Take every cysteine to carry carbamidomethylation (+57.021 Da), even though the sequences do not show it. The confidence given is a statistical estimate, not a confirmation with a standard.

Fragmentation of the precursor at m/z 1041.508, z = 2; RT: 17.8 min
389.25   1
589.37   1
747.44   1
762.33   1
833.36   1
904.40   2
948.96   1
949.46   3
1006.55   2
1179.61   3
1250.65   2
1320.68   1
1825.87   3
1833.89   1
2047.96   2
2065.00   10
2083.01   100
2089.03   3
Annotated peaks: 389.25: y3 +LTR, 589.37: y5 +TV, 747.44: y7 +SA, 1006.55: y10 +GTT, 1320.68: y14, 762.33: b8, 833.36: b9 +A, 904.40: b10 +A
Candidate: SVASSTNDAAGDGTTSATVLTR
Confidence: fairly confident, 90%
Mods: none | Matched intensity: 8% | Bond coverage: 7 of 21 | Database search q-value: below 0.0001 | Order taken from the database: S1-D8, G11-D12, G13-T15, S16-A17, T18-V19, L20-R22

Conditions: Sample: Phytophthora nicotianae. Conditions of this sample: material: zoospore flagella membrane fraction; time: zoospore stage; medium: V8 liquid medium, then 2% water agar for 7 days, zoospores released in water; extract: membrane-enriched (Mem-PER), SDS-PAGE gel band in-gel tryptic digest. Peptides were generated by digestion with trypsin. Acquisition instrument: timsTOF Pro.